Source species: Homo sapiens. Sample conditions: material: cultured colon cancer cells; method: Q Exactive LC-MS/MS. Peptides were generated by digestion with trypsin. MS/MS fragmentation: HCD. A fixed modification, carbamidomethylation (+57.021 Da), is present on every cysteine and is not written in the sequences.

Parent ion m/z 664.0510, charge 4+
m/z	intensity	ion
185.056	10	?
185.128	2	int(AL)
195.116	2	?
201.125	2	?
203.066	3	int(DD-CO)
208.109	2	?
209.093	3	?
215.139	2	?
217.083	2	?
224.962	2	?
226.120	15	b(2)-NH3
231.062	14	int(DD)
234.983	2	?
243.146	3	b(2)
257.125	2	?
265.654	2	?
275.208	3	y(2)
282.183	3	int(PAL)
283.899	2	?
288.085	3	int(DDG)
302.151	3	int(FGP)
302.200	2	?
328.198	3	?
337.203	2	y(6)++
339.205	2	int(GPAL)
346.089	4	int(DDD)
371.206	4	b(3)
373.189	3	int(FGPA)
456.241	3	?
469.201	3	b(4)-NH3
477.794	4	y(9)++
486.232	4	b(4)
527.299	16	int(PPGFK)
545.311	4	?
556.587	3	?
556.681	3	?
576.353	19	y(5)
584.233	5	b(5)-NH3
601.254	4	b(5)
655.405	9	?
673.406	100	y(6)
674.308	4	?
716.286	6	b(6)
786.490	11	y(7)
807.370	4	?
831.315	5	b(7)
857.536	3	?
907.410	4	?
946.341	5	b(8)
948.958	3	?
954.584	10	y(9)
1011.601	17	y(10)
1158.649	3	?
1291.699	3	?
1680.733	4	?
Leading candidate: KNQDDDDDDDDGFFGPALPPGFKK, almost certain, 99%
Modified residues: none; Elemental formula: C116H165N29O43; Calculated monoisotopic mass: 2652.1616 Da; Mass error: +5.0 ppm; Share of listed intensity explained: 76%; Protein's organism: Homo sapiens; Observed mass: 2652.175 Da; Order not shown by the fragments: K1-N2, D9-F14, P16-A17, P20-F22